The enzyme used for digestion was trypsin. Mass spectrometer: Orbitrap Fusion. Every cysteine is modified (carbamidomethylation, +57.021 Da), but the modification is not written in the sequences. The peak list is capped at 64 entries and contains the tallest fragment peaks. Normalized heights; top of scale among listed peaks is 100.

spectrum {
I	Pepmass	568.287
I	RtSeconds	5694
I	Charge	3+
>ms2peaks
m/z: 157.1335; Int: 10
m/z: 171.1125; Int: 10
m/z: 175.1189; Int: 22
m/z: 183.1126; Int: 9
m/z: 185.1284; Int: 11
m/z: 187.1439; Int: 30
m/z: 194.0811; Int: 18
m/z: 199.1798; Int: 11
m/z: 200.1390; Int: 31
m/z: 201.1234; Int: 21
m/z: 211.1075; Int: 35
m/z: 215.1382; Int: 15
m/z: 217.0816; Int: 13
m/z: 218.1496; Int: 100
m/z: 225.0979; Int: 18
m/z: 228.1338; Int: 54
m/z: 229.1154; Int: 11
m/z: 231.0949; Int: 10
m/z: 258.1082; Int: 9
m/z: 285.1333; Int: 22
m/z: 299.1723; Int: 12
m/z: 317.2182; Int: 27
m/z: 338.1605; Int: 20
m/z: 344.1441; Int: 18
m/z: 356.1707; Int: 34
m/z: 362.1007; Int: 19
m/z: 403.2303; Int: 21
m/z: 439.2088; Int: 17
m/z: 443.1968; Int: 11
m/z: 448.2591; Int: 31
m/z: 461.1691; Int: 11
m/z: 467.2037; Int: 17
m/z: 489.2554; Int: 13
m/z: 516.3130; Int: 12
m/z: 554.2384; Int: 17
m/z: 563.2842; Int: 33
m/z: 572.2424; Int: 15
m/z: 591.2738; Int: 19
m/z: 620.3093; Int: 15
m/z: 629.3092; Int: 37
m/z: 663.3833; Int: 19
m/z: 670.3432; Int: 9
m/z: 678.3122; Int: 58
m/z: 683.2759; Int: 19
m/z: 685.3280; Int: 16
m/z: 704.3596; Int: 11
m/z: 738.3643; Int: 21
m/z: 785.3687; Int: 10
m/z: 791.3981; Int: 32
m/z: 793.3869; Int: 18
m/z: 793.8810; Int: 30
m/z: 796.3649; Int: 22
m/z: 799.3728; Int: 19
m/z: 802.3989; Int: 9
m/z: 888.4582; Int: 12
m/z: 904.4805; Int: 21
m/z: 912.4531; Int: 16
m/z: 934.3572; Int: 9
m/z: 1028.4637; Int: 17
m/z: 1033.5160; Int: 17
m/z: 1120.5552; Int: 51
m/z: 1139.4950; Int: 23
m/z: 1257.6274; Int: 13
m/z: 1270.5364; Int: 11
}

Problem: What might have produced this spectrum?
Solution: VQAFHSELIDDMVAK, 99%

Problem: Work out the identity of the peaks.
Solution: internal VA at 171.1125, a2 at 200.1390, y2-NH3 at 201.1234, b2-NH3 at 211.1075, internal SE at 217.0816, y2 at 218.1496, internal HS at 225.0979, b2 at 228.1338, internal FH at 285.1333, b3 at 299.1723, y3 at 317.2182, internal IDD at 344.1441, internal AFH at 356.1707, internal DDM at 362.1007, y4 at 448.2591, internal DDMV at 461.1691, y5 at 563.2842, y11-H2O²⁺ at 620.3093, y11²⁺ at 629.3092, y6 at 678.3122, y13²⁺ at 738.3643, y7 at 791.3981, y14-H2O²⁺ at 793.3869, y14-NH3²⁺ at 793.8810, b7 at 799.3728, y14²⁺ at 802.3989, y8 at 904.4805, b8 at 912.4531, y9 at 1033.5160, y10 at 1120.5552, y11 at 1257.6274